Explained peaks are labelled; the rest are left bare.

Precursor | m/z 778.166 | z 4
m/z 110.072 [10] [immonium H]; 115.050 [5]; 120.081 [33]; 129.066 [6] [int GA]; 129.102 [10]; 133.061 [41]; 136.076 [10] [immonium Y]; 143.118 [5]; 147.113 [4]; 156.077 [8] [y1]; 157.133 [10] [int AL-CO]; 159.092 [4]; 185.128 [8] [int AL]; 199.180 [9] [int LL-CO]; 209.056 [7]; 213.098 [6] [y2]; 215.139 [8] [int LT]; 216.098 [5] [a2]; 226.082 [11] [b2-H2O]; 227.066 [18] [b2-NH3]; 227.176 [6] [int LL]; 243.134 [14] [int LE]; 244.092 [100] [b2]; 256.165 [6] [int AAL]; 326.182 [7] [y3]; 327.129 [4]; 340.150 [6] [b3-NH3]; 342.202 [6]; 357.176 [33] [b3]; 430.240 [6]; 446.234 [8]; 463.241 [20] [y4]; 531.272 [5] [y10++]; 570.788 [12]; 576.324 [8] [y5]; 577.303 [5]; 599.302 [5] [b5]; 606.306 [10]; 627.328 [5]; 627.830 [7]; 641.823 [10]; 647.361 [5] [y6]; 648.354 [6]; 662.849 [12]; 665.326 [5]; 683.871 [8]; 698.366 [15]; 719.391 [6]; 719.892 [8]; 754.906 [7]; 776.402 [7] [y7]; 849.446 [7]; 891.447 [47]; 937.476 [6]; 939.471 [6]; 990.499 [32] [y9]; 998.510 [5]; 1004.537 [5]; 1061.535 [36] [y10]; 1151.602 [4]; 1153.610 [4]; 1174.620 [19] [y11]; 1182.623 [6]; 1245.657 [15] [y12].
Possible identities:
1. DQLLELTPHTYVGAAAALALAVDEALHLGH | 99%
Elemental formula: C140H221N37O43 | Stretches of unproven order: D1-Q2, L4-E5, L6-L18, V22-D23

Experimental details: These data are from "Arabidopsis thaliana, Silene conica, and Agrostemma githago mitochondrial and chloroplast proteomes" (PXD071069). Sample details: organism: Arabidopsis thaliana; strain: Col-0; material: purified chloroplasts from rosette leaves; time: about 9 weeks after sowing; medium: potting mix, short day (10 h light); extract: PreOmics iST lysis, S-trap tryptic digest. The peptides come from proteins digested with trypsin. The peptide ions were fragmented by HCD; the mass spectrometer was Q Exactive HF.